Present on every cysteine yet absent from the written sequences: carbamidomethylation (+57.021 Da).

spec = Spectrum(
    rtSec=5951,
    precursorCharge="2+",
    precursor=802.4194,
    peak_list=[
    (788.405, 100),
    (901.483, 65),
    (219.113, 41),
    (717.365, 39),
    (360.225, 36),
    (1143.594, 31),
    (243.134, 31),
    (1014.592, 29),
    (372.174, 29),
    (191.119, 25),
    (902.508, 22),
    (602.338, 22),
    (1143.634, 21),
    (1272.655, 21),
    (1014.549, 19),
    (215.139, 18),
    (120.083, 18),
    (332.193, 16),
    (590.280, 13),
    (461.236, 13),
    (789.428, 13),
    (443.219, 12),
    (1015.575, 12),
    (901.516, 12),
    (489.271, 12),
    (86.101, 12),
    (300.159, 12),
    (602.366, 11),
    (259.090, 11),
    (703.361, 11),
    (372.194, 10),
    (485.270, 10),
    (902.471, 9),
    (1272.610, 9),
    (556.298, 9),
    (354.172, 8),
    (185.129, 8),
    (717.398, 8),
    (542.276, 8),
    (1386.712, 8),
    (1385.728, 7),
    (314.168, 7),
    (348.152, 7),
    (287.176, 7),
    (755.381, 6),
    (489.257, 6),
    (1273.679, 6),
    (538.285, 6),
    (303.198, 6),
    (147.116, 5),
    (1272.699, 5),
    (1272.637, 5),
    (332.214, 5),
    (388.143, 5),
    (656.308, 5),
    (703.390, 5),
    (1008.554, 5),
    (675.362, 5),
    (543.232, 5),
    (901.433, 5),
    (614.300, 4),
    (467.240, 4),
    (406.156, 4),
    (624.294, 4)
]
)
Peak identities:
* 147.116 = y1
* 303.198 = y3
* 360.225 = y4
* 489.271 = y5
* 602.338 = y6
* 717.365 = y7
* 788.405 = y8
* 901.483 = y9
* 1014.592 = y10
* 1143.634 = y11
* 1272.655 = y12
* 1385.728 = y13
* 219.113 = b2
* 332.193 = b3
* 461.236 = b4
* 590.280 = b5
* 703.361 = b6
* 443.219 = b4-H2O
* 191.119 = a2
* 675.362 = a6
* 185.129 = int(AL)
* 215.139 = int(LE-CO)
* 243.134 = int(LE)
* 259.090 = int(EE)
* 314.168 = int(ALE)
* 372.174 = int(LEE)
* 120.083 = imm(F)
ID: FALEELIADLEGGVK
Confidence in the match: firm
Elemental formula: C73H118N16O24
Monoisotopic mass: 1602.8505 Da
Error: -16.4 ppm
Explained intensity: 66%
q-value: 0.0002

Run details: Sample details: organism: Helicobacter pylori. Cleavage enzyme: trypsin.